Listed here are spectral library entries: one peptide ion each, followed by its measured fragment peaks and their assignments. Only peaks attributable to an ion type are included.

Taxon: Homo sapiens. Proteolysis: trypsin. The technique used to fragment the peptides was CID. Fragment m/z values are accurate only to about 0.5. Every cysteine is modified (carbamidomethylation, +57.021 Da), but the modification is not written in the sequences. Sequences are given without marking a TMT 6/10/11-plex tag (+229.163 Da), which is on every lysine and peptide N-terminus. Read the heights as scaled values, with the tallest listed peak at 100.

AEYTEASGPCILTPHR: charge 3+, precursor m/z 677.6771
> 510.27 100 <y4>
> 409.16 92 <y3>
> 623.22 67 <y5>
> 497.37 58 <y8++>
> 894.37 46 <b6>
> 1038.40 45 <b8>
> 823.30 44 <b5>
> 981.36 43 <b7>
> 993.39 30 <y8>
> 811.99 29 <b13++>
> 525.71 26 <y9++>
> 736.30 23 <y6>
> 569.43 21 <y10++>
> 929.02 21 <b15++>
> 704.91 18 <b11++>
> 605.05 16 <y11++>
> 761.45 16 <b12++>
> 639.28 15 <b10-H2O++>
> 1039.44 15 <b8 isotope>
> 624.31 14 <y5 isotope>
> 648.02 13 <b10++>
> 895.41 12 <b6 isotope>
> 1050.38 12 <y9>
> 994.49 12 <y8 isotope>
> 593.19 12 <b3>
> 1020.40 11 <b8-H2O>
> 694.22 11 <b4>
> 511.29 11 <y4 isotope>
> 410.24 10 <y3 isotope>
> 982.44 10 <b7 isotope>
> 896.36 9 <y7>
> 824.28 9 <b5 isotope>
> 1137.50 8 <y10>
> 430.18 7 <b2>
> 737.32 6 <y6 isotope>
> 1051.31 5 <y9 isotope>
> 402.11 5 <a2>
> 312.08 4 <y2>
> 876.31 3 <b6-H2O>
> 1138.51 3 <y10 isotope>
> 1021.38 3 <b8-H2O isotope>
> 301.14 3 <b1>
Estimated confidence: 99%

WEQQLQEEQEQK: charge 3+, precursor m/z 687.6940
> 376.16 100 <y1>
> 779.82 97 <b10++>
> 504.24 69 <y2>
> 633.29 42 <y3>
> 377.22 24 <y1 isotope>
> 914.30 21 <b5>
> 586.25 20 <b7++>
> 761.29 20 <y4>
> 634.37 20 <y3 isotope>
> 1042.42 19 <b6>
> 673.16 12 <b3>
> 521.92 12 <b6++>
> 762.20 10 <y4 isotope>
> 715.01 10 <b9++>
> 616.19 10 <y3-NH3>
> 1171.53 9 <b7>
> 656.25 9 <b3-NH3>
> 890.27 9 <y5>
> 545.26 8 <b2>
> 770.25 8 <b10-H2O++>
> 1300.53 8 <b8>
> 381.13 7 <y4++>
> 510.63 7 <y6++>
> 1019.37 7 <y6>
Estimated confidence: 99%